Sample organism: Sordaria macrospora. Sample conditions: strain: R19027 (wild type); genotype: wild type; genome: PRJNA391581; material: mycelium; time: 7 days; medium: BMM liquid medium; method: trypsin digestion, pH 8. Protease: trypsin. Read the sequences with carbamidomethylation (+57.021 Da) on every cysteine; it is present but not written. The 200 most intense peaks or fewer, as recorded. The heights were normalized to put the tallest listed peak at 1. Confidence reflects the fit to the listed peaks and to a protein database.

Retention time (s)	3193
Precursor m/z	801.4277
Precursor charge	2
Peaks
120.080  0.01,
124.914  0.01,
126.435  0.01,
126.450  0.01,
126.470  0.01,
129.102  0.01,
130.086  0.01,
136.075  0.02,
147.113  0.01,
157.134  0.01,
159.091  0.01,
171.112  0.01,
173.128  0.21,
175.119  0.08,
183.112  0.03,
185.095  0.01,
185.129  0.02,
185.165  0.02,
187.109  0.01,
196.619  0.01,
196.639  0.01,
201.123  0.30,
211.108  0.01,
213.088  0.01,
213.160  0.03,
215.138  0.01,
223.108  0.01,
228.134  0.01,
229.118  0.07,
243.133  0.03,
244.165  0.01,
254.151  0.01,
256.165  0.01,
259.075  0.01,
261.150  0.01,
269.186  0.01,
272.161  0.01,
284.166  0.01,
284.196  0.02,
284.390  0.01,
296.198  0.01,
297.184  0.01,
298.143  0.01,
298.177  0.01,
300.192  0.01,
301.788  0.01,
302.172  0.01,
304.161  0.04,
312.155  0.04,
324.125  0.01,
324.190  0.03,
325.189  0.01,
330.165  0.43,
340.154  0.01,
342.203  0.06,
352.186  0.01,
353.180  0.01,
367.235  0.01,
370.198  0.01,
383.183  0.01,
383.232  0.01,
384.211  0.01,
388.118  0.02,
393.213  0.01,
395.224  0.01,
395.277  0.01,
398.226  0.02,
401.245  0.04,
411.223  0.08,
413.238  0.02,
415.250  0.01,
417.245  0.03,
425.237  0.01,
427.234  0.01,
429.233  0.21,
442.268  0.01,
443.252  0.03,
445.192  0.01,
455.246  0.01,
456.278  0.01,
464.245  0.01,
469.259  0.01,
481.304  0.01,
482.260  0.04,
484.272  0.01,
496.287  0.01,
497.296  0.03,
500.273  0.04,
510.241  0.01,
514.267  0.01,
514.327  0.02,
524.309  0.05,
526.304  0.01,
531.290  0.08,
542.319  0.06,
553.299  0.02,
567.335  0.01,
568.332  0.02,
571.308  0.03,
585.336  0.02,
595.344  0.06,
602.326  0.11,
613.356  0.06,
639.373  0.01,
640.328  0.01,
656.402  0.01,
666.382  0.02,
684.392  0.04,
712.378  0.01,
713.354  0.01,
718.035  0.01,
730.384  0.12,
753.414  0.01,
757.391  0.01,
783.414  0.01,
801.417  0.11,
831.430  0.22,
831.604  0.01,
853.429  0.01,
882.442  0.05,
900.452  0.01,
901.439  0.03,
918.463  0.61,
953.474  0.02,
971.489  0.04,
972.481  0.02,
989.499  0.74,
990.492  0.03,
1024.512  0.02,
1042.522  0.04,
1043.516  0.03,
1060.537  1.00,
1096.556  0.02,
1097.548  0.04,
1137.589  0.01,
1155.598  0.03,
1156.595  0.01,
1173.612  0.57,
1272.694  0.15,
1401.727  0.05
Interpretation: SLEVLAASTQANLER
Estimated confidence: very strong
Elemental formula: C67H116N20O25
Calculated mass: 1600.8420 Da
Share of listed intensity explained: 84%
Bond coverage: 13 of 14
Protein match: Zn(2)-C6 fungal-type domain-containing protein (SMACR_02872, A0A8S8ZS50)
Position in protein: 504-518
Species: Sordaria macrospora
What each peak is: 175.119: y(1) +R, 304.161: y(2) +E, 417.245: y(3) +L, 531.290: y(4) +N, 602.326: y(5) +A, 730.384: y(6) +Q, 831.430: y(7) +T, 918.463: y(8) +S, 989.499: y(9) +A, 1060.537: y(10) +A, 1173.612: y(11) +L, 1272.694: y(12) +V, 1401.727: y(13) +E, 201.123: b(2) +SL, 330.165: b(3) +E, 429.233: b(4) +V, 542.319: b(5) +L, 613.356: b(6) +A, 684.392: b(7) +A, 514.267: y(4)-NH3, 712.378: y(6)-H2O, 713.354: y(6)-NH3, 900.452: y(8)-H2O, 901.439: y(8)-NH3, 971.489: y(9)-H2O, 1042.522: y(10)-H2O, 183.112: b(2)-H2O, 312.155: b(3)-H2O, 411.223: b(4)-H2O, 524.309: b(5)-H2O, 595.344: b(6)-H2O, 666.382: b(7)-H2O, 753.414: b(8)-H2O, 173.128: a(2), 302.172: a(3), 514.327: a(5), 157.134: internal LA-CO, 185.129: internal LA, 185.165: internal VL-CO, 211.108: internal EV-H2O, 213.160: internal VL, 215.138: internal LE-CO, 228.134: internal NL, 229.118: internal EV, 243.133: internal LE, 256.165: internal LAA, 284.196: internal VLA, 324.190: internal LEV-H2O, 342.203: internal LEV, 413.238: internal EVLA